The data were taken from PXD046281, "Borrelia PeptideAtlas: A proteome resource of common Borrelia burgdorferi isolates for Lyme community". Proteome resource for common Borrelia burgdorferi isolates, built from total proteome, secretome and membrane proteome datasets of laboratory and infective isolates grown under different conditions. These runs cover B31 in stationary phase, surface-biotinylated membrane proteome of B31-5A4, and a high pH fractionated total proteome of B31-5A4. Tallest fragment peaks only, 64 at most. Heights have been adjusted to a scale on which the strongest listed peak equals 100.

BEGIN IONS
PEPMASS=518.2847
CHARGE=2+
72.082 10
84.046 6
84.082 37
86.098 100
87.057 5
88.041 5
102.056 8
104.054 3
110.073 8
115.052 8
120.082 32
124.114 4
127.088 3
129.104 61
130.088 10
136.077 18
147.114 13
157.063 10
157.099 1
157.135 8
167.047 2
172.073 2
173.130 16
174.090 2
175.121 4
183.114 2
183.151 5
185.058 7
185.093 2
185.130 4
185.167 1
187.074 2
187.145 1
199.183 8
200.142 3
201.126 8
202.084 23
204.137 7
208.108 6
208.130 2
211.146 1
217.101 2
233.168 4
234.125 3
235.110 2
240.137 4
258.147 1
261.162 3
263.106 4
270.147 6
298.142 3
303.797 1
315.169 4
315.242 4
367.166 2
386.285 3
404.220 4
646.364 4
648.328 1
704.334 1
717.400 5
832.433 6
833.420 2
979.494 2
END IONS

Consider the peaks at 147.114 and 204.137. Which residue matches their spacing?
A difference of 57.023 is observed; it matches glycine (G), residue mass 57.021.

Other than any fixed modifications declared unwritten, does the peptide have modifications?
Yes, the peptide bears oxidation on M7.

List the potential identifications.
* NSILEKM(ox)GK, 99%

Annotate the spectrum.
* 147.114 = y(1)
* 204.137 = y(2)
* 240.137 = y(4) 2+
* 202.084 = b(2)
* 315.169 = b(3)
* 832.433 = b(7)
* 129.104 = y(1)-H2O
* 130.088 = y(1)-NH3
* 185.058 = b(2)-NH3
* 298.142 = b(3)-NH3
* 87.057 = a(1)
* 174.090 = a(2)
* 84.046 = E-H2O immonium
* 84.082 = K-NH3 immonium
* 86.098 = L/I immonium
* 102.056 = E immonium
* 104.054 = M immonium

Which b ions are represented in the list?
b2, b3 and b7.

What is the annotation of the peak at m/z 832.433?
What appears at m/z 832.433 is b(7), namely the first 7 residues (NSILEKM), charge 1+.

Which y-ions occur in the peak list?
y1, y2 and y4.